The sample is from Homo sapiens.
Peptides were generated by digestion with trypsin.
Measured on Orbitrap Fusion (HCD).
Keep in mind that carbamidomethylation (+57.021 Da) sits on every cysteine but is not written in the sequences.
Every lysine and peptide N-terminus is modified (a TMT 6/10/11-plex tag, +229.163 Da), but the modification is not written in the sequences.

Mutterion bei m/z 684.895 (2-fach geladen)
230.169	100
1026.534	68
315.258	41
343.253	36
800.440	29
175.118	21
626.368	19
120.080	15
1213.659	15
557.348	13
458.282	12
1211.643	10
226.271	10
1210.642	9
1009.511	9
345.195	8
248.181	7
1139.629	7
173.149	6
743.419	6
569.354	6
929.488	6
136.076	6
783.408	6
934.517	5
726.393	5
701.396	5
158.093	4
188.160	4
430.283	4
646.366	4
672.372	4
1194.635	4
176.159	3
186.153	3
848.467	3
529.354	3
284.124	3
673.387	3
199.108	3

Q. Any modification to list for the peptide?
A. No, none to report.

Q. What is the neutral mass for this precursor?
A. Neutral mass = 2 × (m/z − 1.00728) = 1367.775 Da.

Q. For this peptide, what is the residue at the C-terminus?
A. Arginine (R)

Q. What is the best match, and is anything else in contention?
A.
1) LPEGPPNFLR (secure)

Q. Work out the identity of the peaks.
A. 230.169 = whole tag, 1026.534 = y9, 315.258 = a1, 343.253 = b1, 800.440 = y7, 175.118 = y1, 626.368 = b4, 120.080 = immonium F, 1009.511 = y9-NH3, 743.419 = y6, 929.488 = y8, 783.408 = y7-NH3, 934.517 = b7, 726.393 = y6-NH3, 158.093 = y1-NH3, 646.366 = y5, 284.124 = int PEG

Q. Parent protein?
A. Huntingtin-interacting protein 1-related protein (HIP1R, O75146), residues 282 to 291.